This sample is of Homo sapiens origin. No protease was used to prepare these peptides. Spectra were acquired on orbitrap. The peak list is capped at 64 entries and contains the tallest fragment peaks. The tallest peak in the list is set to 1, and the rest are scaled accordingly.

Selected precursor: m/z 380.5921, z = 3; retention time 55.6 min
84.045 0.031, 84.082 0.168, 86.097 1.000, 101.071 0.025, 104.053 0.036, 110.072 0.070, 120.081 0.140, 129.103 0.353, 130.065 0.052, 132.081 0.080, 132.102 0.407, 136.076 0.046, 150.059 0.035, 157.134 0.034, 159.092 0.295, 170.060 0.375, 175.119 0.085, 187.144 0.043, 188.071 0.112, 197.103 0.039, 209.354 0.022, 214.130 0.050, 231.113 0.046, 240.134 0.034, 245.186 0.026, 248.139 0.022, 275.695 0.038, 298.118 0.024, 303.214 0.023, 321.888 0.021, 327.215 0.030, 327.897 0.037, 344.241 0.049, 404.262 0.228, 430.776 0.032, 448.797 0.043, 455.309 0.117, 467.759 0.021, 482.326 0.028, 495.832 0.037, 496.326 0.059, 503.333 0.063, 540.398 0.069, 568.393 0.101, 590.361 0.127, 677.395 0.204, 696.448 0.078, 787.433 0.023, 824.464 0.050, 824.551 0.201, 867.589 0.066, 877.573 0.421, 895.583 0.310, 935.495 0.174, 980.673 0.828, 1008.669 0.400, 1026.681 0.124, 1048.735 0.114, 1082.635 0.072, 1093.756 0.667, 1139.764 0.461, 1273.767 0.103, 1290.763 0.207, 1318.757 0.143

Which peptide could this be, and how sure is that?
GRIKLQKALL (99%)

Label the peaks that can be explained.
86.097: imm. L/I | 980.673: a9 | 1139.764: p | 877.573: b8-18 | 132.102: y1 | 1008.669: b9 | 895.583: b8 | 404.262: b7-17^2 | 824.551: b7 | 84.082: imm. K-17 | 455.309: b4 | 568.393: b5 | 696.448: b6 | 540.398: a5 | 867.589: a8 | 496.326: b9-17^2 | 214.130: b2 | 197.103: b2-17 | 275.695: b5-18^2 | 495.832: b9-18^2 | 84.045: imm. Q-17 | 327.215: b3 | 245.186: y2 | 101.071: imm. Q
Likely interfering peptide: WQFSSVTKR, charge 3, m/z 380.20; its peaks: 175.119: y1 | 303.214: y2 | 503.333: y4 | 590.361: y5 | 677.395: y6 | 824.464: y7